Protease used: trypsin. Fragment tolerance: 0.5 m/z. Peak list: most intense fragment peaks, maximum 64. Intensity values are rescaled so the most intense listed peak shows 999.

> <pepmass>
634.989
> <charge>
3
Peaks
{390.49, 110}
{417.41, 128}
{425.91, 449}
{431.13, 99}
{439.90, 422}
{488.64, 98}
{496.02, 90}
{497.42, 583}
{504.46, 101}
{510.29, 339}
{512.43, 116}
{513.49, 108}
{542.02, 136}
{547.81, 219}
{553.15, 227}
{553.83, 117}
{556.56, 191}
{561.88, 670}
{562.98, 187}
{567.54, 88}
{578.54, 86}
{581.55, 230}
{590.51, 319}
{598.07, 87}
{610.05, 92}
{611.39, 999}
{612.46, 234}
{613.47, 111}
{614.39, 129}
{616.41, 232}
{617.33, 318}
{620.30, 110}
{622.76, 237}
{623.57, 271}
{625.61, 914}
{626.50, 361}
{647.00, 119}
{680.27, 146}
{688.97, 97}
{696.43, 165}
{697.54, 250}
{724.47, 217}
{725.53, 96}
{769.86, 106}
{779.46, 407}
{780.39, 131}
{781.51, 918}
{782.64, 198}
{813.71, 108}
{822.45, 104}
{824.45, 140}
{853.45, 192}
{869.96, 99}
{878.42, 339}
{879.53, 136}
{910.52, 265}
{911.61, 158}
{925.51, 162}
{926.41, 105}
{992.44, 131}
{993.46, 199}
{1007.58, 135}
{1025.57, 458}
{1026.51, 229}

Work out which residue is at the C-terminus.
K (lysine).

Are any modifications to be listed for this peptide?
None to report.

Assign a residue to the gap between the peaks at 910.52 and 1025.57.
The difference is 115.05, which corresponds to aspartate (D), residue mass 115.03.

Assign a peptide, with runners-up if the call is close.
VVNHTGGNVDEGITYSIK
Confidence: firm
Other contenders: none

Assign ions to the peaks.
| m/z | ion |
|---|---|
| 611.39 | y5 |
| 781.51 | y7 |
| 561.88 | b11 2+ |
| 497.42 | b10 2+ |
| 1025.57 | y9 |
| 439.90 | b9 2+ |
| 779.46 | b8 |
| 510.29 | y4 |
| 878.42 | b9 |
| 590.51 | b12 2+ |
| 910.52 | y8 |
| 697.54 | b14 2+ |
| 612.46 | y5 M+1 |
| 1026.51 | y9 M+1 |
| 724.47 | y6 |
| 993.46 | b10 |
| 782.64 | y7 M+1 |
| 911.61 | y8 M+1 |
| 879.53 | b9 M+1 |
| 780.39 | b8 M+1 |
| 647.00 | b13 2+ |
| 822.45 | b16 2+ |
| 725.53 | y6 M+1 |

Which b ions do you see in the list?
b8, b9, b10, b11, b12, b13, b14 and b16.

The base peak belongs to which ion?
m/z 611.39 is assigned as y5, that is, the last 5 residues (TYSIK), charge 1+.